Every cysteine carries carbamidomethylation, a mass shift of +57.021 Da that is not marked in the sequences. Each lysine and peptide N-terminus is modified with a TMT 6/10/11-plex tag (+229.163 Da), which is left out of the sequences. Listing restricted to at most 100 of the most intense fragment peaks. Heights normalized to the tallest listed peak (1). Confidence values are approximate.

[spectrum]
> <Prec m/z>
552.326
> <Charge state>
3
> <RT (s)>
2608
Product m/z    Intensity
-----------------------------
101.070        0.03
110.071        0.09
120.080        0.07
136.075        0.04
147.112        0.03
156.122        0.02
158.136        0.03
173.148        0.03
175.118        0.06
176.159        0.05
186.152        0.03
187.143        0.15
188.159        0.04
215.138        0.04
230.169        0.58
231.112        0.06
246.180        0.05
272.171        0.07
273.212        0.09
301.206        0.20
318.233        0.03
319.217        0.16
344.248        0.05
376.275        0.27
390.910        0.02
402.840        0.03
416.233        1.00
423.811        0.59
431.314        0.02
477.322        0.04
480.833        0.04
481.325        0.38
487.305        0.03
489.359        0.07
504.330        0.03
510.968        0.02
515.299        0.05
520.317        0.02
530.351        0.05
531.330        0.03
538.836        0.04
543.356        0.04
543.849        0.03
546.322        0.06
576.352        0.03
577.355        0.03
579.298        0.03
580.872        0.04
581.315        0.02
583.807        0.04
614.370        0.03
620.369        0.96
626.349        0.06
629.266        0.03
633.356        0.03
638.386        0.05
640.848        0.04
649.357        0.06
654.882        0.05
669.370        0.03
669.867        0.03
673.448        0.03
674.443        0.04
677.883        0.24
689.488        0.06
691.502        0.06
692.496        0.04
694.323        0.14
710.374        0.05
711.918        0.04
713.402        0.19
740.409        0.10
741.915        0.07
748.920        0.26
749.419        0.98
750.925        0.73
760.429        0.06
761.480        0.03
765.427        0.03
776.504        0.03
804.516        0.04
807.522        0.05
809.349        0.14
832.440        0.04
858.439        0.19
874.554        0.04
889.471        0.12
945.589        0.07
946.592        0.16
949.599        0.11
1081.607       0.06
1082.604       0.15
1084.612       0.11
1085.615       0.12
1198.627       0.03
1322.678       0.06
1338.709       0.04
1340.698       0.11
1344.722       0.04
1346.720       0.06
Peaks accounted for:
y1	376.275
y2	489.359
y3^2+	423.811
y4^2+	481.325
y5^2+	538.836
y6^2+	620.369
y7^2+	677.883
b1	301.206
b2	416.233
b3	579.298
b4	694.323
b5	809.349
b6^2+	583.807
y7-NH3^2+	669.370
a1	273.212
precursor-H2O^3+	546.322
Y immonium	136.075
tag ion	230.169
y7-NH3^2+ iso1	669.867
Interpretation: AN[Deamidated]YDDKLK (prob. 99%)
Formula: C66[13C]12H126N13[15N]3O22 | Share of listed intensity explained: 44% | Cleavages seen: 7 of 7 | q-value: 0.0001 | From protein: Sulfotransferase (LOC101091113, A0ABI7XJ22) | Position in protein: 247-254 | Organism: Felis catus | Neutral mass: 1653.956 Da | Residues the ladder does not order: none

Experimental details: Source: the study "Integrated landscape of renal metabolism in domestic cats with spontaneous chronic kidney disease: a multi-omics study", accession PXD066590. The material is from Felis catus. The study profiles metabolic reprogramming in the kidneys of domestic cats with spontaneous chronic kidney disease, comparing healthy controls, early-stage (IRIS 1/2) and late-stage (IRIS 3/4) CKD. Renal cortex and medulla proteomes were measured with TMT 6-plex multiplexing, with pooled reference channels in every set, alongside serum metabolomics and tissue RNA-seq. Sample conditions: material: kidney cortex. The sample was digested using trypsin. The experiment used Orbitrap Fusion Lumos as its mass spectrometer.